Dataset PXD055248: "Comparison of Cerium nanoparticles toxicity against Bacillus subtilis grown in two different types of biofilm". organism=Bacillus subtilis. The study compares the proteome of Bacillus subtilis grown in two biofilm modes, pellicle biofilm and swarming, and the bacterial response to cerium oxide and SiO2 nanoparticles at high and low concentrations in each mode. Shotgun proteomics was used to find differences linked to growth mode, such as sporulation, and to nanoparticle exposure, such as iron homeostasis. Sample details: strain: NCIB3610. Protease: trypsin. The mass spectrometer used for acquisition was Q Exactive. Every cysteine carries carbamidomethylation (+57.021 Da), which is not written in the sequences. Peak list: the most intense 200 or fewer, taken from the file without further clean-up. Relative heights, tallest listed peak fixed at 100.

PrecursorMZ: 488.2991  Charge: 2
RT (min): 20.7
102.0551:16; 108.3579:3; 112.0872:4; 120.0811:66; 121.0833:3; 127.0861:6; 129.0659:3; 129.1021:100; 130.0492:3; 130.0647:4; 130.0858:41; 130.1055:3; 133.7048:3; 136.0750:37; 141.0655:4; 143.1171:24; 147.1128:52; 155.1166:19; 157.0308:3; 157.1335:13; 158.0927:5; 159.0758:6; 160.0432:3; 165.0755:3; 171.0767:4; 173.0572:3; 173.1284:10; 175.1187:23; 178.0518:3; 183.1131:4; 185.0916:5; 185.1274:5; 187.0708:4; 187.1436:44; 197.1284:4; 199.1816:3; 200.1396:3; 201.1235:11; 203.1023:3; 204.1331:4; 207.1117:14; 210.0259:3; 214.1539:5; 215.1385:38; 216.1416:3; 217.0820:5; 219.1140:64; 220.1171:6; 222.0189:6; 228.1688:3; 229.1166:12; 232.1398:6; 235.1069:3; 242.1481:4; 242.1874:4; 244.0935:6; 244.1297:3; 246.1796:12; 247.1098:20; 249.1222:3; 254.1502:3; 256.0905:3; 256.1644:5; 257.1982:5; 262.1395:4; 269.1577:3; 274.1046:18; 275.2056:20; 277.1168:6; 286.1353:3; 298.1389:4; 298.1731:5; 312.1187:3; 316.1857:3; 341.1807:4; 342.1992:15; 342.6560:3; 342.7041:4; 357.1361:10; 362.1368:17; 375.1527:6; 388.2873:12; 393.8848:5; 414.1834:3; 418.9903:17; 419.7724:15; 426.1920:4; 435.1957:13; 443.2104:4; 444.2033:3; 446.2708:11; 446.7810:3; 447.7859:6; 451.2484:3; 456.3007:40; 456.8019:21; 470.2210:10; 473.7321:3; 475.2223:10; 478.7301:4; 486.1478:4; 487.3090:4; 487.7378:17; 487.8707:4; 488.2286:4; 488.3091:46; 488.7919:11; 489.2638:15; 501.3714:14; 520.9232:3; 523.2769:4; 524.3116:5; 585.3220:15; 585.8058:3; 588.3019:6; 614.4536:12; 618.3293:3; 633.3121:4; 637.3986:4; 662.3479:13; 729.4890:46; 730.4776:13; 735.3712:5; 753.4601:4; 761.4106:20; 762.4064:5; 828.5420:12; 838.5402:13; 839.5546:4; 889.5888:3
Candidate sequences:
- M[Oxidation]VDIIIKK (confident, 99%)
PTMs: oxidation on M1; Chemical formula: C44H82N10O12S; Theoretical neutral mass: 974.5834 Da; Bond coverage: 7 of 7; Observed mass: 974.584 Da; Residues the ladder does not order: none
Peak labels: 129.1021 is y1-H2O, 130.0858 is y1-NH3, 147.1128 is y1, 183.1131 is b2-CH4SO, 219.1140 is a2, 220.1171 is a2 M+1, 247.1098 is b2, 275.2056 is y2, 298.1389 is b3-CH4SO, 342.1992 is int(DII), 362.1368 is b3, 388.2873 is y3, 475.2223 is b4, 501.3714 is y4, 588.3019 is b5, 614.4536 is y5, 729.4890 is y6, 828.5420 is y7